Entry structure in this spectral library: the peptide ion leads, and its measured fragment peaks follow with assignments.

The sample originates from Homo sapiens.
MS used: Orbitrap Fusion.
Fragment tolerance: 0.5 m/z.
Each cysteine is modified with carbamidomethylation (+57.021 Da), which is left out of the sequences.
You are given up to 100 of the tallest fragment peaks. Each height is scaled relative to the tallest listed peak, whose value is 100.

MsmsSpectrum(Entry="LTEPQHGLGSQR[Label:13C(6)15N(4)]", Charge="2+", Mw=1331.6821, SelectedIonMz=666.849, peak_list=[(129.06, 4), (131.15, 11), (137.09, 5), (167.05, 4, "y1-H2O"), (185.08, 15, "y1"), (187.12, 26, "a2"), (197.11, 32, "b2-H2O"), (198.14, 9), (209.13, 4), (213.11, 5), (215.12, 16, "b2"), (221.09, 4), (225.02, 5), (226.07, 26), (227.08, 4), (231.14, 4), (240.08, 4), (242.09, 9), (243.07, 5), (249.02, 5), (313.18, 8, "y2"), (326.16, 14, "b3-H2O"), (344.13, 4, "b3"), (351.15, 5), (358.94, 4), (363.16, 8), (371.22, 4), (382.80, 40, "y7++"), (400.18, 4, "y3"), (429.29, 5), (437.55, 8), (438.18, 13), (438.96, 4), (446.43, 12), (451.83, 15), (457.18, 20, "y4"), (458.16, 4, "y4 isotope"), (477.85, 16), (486.18, 9, "y9-H2O++"), (486.90, 7), (495.34, 100, "y9++"), (505.33, 4), (533.33, 4), (542.20, 4), (550.91, 44, "y10-H2O++"), (552.04, 4), (553.39, 4), (559.90, 8, "y10++"), (570.28, 12, "y5"), (571.22, 5, "y5 isotope"), (576.35, 5), (583.54, 5), (600.91, 5), (609.27, 4, "y6-H2O"), (610.44, 11, "y11++"), (615.30, 6), (626.36, 6), (627.32, 63, "y6"), (628.32, 20, "y6 isotope"), (635.88, 4), (644.69, 4), (649.40, 4), (657.62, 8, "p-H2O++"), (658.32, 12), (706.31, 4, "b6"), (732.30, 8), (733.27, 5), (746.38, 5), (763.37, 7, "b7"), (764.33, 64, "y7"), (765.33, 18, "y7 isotope"), (777.32, 4), (843.33, 4), (860.33, 4), (861.29, 6), (862.32, 7), (863.28, 4), (875.33, 5, "y8-NH3"), (876.38, 4), (892.36, 14, "y8"), (893.32, 5, "y8 isotope"), (960.34, 5), (961.32, 8), (962.29, 5), (963.37, 6), (971.40, 7, "y9-H2O"), (972.41, 5), (988.51, 4), (989.45, 79, "y9"), (990.43, 38, "y9 isotope"), (1072.31, 5), (1089.38, 7), (1090.36, 18), (1091.38, 8), (1092.40, 6), (1100.44, 5, "y10-H2O"), (1101.46, 4), (1118.49, 15, "y10"), (1119.47, 9, "y10 isotope"), (1201.39, 4)])
Certainty: secure, 99%

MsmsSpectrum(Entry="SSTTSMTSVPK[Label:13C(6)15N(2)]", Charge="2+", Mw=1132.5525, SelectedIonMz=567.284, peak_list=[(110.14, 19), (120.13, 4), (129.10, 14), (130.12, 10), (136.08, 6), (137.13, 28, "y1-H2O"), (142.99, 4), (147.12, 22, "a2"), (155.13, 21, "y1"), (157.06, 22, "b2-H2O"), (167.12, 6), (171.01, 7), (175.09, 25, "b2"), (185.08, 24), (186.02, 4), (189.11, 5), (201.09, 4), (203.12, 6), (209.12, 6), (212.10, 5), (233.09, 4), (234.16, 17, "y2-H2O"), (237.11, 4), (240.09, 7), (242.12, 5), (251.14, 7), (252.17, 100, "y2"), (253.17, 4), (254.07, 5), (258.09, 15, "b3-H2O"), (265.15, 5), (266.12, 7), (267.15, 7), (268.14, 4), (270.09, 4), (272.10, 5), (284.21, 4), (302.12, 7), (320.15, 4), (323.10, 4), (339.21, 5), (341.11, 5), (351.23, 7, "y3"), (359.11, 8, "b4-H2O"), (367.16, 4), (370.28, 4), (371.12, 7), (389.08, 7), (399.31, 4), (401.38, 5), (403.10, 5), (410.28, 8), (411.54, 5), (414.16, 5), (423.15, 4), (424.28, 5), (438.25, 8, "y4"), (440.45, 8), (441.22, 5), (449.29, 8), (451.18, 6), (452.19, 7), (453.28, 6), (462.35, 18), (470.19, 8), (472.18, 5), (482.41, 4), (488.12, 8), (490.14, 4), (505.62, 5), (506.31, 4), (523.27, 5), (539.30, 13, "y5"), (540.31, 5, "y5 isotope"), (551.27, 4), (554.27, 4), (571.21, 6), (573.18, 4), (582.29, 31), (583.33, 28), (654.27, 4), (670.31, 13, "y6"), (671.32, 6, "y6 isotope"), (672.33, 4), (681.38, 7), (682.42, 10), (683.39, 5), (690.28, 4), (737.39, 12), (738.38, 5), (757.36, 27, "y7"), (758.34, 11, "y7 isotope"), (818.39, 4), (819.41, 5), (841.34, 5), (858.41, 17, "y8"), (859.41, 8, "y8 isotope"), (948.44, 7), (959.45, 10, "y9"), (960.39, 4, "y9 isotope")])
Certainty: secure, 99%

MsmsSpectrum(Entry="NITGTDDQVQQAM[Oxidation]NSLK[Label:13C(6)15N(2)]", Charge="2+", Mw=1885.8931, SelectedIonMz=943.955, peak_list=[(155.03, 16, "y1"), (175.07, 25), (183.10, 13), (185.08, 32), (200.11, 60, "a2"), (201.07, 18), (202.05, 30), (209.08, 13), (215.12, 12), (228.15, 26, "b2"), (237.17, 16), (242.16, 12), (244.08, 16), (258.09, 11), (268.13, 12, "y2"), (270.13, 12), (297.15, 19), (314.07, 12), (315.13, 26), (316.11, 16), (329.20, 14, "b3"), (338.17, 55, "y3-NH3"), (339.18, 14), (341.09, 16), (343.07, 13), (358.05, 12), (369.16, 15, "b4-NH3"), (399.19, 19), (437.23, 52), (442.19, 13), (456.21, 11), (469.27, 13, "y4 or b5-H2O"), (503.15, 14), (519.24, 29), (520.23, 12), (531.11, 11), (536.26, 30), (542.34, 17), (553.51, 12), (559.18, 13), (560.24, 12), (579.25, 15), (584.23, 12, "b6-H2O"), (585.24, 24, "b6-NH3"), (586.22, 13), (600.30, 15), (602.24, 54, "b6"), (603.26, 14, "b6 isotope"), (616.20, 15, "y5"), (631.31, 14), (632.30, 14), (664.36, 15), (677.39, 14), (687.31, 34, "y6"), (688.27, 22), (715.38, 14), (717.35, 12, "b7"), (729.34, 16), (751.43, 12, "y13++"), (769.35, 12), (781.28, 13), (815.35, 29, "y7"), (843.60, 15), (844.37, 13), (845.44, 13), (862.43, 12), (866.43, 42), (867.42, 32), (868.43, 14), (873.36, 14), (877.35, 15), (879.38, 21), (880.33, 21), (899.32, 13), (908.49, 13), (925.56, 25), (926.44, 43, "b9-H2O or y8-NH3"), (927.41, 24), (935.54, 22), (978.48, 19), (1027.48, 14), (1042.43, 22, "y9"), (1123.50, 17), (1124.44, 16), (1199.63, 14), (1223.63, 100), (1224.58, 53), (1334.61, 14), (1351.56, 40), (1352.63, 25), (1400.55, 12, "y12 or b13-H2O"), (1413.57, 17), (1414.52, 14), (1450.67, 51), (1451.72, 27), (1500.58, 14), (1501.54, 20, "y13"), (1549.73, 20), (1571.59, 38), (1572.57, 13)])
Certainty: secure, 99%

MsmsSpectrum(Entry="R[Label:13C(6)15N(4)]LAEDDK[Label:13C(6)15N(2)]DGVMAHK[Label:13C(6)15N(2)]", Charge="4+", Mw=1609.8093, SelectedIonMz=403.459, peak_list=[(136.10, 65), (137.13, 100, "y1-H2O"), (147.09, 27), (155.02, 32, "y1"), (155.97, 29), (157.06, 19), (166.05, 18), (167.04, 31), (173.03, 13), (175.06, 27), (181.08, 25), (182.14, 11), (185.13, 33), (189.15, 12), (192.07, 24), (193.05, 27), (199.12, 11), (205.07, 12), (209.09, 74), (210.12, 13), (217.12, 12), (223.23, 11), (226.09, 11), (227.05, 23), (234.13, 49), (235.11, 13), (239.13, 12), (244.14, 16), (248.06, 12), (249.02, 15), (251.14, 12), (252.16, 39, "a2"), (256.14, 11), (262.13, 11, "b2-H2O"), (272.13, 19), (273.08, 14), (274.18, 39, "y2-H2O"), (279.03, 11), (280.15, 51, "b2"), (281.11, 15), (290.26, 15), (292.17, 51, "y2"), (305.17, 13), (314.07, 11), (322.10, 12), (323.17, 38, "a3"), (324.03, 13), (333.20, 13, "b3-H2O"), (338.13, 41), (339.13, 11), (340.12, 24), (349.11, 14), (351.23, 54, "b3"), (356.46, 15), (362.15, 14), (363.24, 49, "y3"), (375.64, 18), (379.25, 11), (387.33, 13), (396.07, 11), (401.23, 11), (413.17, 15), (413.96, 12), (434.39, 13), (439.30, 14), (440.53, 13), (441.99, 11), (443.49, 15), (451.31, 11, "y8++"), (452.25, 19), (453.32, 14), (454.38, 11), (463.45, 28), (465.22, 11), (471.45, 15), (472.34, 52), (473.29, 12), (480.20, 22, "b4"), (481.15, 27), (482.13, 11), (489.38, 11), (494.39, 61, "y4"), (495.33, 24, "y4 isotope"), (508.29, 13), (509.54, 24), (510.26, 17), (523.32, 13), (535.94, 12), (545.02, 17), (545.82, 16), (593.24, 11, "y5"), (595.26, 40, "b5"), (596.24, 18, "b5 isotope"), (612.29, 11), (650.40, 11, "y6"), (692.31, 13, "b6-H2O"), (710.34, 36, "b6"), (711.26, 22, "b6 isotope"), (728.40, 30), (729.32, 14)])
Certainty: secure, 99%

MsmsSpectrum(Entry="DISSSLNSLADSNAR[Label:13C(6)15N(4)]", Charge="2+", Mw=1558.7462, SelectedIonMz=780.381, peak_list=[(136.12, 26), (137.11, 8), (147.05, 9), (155.08, 7), (157.08, 7), (159.12, 9), (171.07, 5), (173.11, 8), (175.05, 8), (185.10, 15, "y1"), (199.17, 5), (201.14, 100, "a2"), (202.08, 13), (208.10, 5), (225.09, 24), (226.03, 12), (228.30, 8), (229.11, 39, "b2"), (230.07, 7), (242.08, 5), (243.11, 5), (244.07, 17), (245.06, 8), (256.10, 7, "y2"), (260.13, 7), (270.12, 8), (271.12, 6), (297.21, 6), (298.14, 18, "b3-H2O"), (299.11, 26), (300.10, 6), (315.15, 7), (316.12, 14, "b3"), (327.12, 8), (339.18, 5), (355.24, 7), (356.15, 11), (357.17, 12), (358.12, 8), (359.08, 6), (367.21, 11), (370.16, 5, "y3"), (383.10, 5), (385.18, 14, "b4-H2O"), (444.13, 7), (453.16, 7), (454.16, 17), (456.17, 6), (457.26, 49, "y4"), (458.30, 8, "y4 isotope"), (471.15, 6), (472.20, 17, "b5-H2O"), (480.21, 5), (490.16, 8, "b5"), (497.30, 6), (520.18, 6), (557.24, 5), (572.25, 23, "y5"), (585.28, 8, "b6-H2O"), (602.18, 6), (603.19, 6, "b6"), (604.30, 5), (642.34, 5), (643.32, 48, "y6"), (644.31, 13, "y6 isotope"), (701.24, 8), (749.41, 5), (756.31, 28, "y7"), (757.35, 10, "y7 isotope"), (792.39, 5), (825.40, 5, "y8-H2O"), (829.39, 6), (842.41, 5), (843.34, 50, "y8"), (844.38, 20, "y8 isotope"), (878.41, 5), (898.52, 5), (939.44, 10, "y9-H2O"), (940.41, 22, "y9-NH3"), (941.43, 10, "y9-NH3 isotope"), (956.48, 7), (957.38, 83, "y9"), (958.40, 34, "y9 isotope"), (968.54, 5), (973.47, 9), (1053.40, 7, "y10-NH3"), (1070.45, 30, "y10"), (1071.47, 18, "y10 isotope"), (1139.47, 5, "y11-H2O"), (1140.49, 6, "y11-NH3"), (1157.49, 28, "y11"), (1158.52, 20, "y11 isotope"), (1232.51, 5), (1233.56, 6), (1244.52, 24, "y12"), (1245.52, 14, "y12 isotope"), (1313.56, 6, "y13-H2O"), (1314.59, 6), (1331.55, 29, "y13"), (1332.54, 20, "y13 isotope")])
Certainty: secure, 99%